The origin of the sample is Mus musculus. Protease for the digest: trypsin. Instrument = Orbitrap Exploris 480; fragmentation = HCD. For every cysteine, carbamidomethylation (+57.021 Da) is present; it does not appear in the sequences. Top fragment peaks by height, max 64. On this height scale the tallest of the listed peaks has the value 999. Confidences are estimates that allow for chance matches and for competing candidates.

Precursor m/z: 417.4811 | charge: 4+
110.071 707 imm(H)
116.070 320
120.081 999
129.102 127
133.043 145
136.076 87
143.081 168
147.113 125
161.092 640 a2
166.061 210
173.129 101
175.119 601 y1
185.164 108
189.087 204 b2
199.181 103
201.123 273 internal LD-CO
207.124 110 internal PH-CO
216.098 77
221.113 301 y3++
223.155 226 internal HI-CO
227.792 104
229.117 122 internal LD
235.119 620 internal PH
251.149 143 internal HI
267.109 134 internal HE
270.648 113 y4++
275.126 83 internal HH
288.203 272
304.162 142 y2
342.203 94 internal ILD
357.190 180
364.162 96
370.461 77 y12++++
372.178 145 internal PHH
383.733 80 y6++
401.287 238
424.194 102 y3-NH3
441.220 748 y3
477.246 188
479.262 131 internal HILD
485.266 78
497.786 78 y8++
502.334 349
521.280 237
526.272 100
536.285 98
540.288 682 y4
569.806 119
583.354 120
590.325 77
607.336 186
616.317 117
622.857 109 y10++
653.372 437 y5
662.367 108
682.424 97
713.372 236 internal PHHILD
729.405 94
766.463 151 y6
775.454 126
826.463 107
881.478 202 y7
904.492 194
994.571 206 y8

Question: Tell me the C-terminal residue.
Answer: R = arginine.

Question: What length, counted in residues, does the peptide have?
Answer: Length: 14 residues.

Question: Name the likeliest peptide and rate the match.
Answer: TSPHHILDILVHER
P(correct): 99%
Likely co-fragmented peptide: LPHELCTLIR, charge 3, m/z 417.90; its peaks: 288.203 y2, 401.287 y3, 477.246 b4, 502.334 y4, 590.325 b5, 662.367 y5, 775.454 y6, 904.492 y7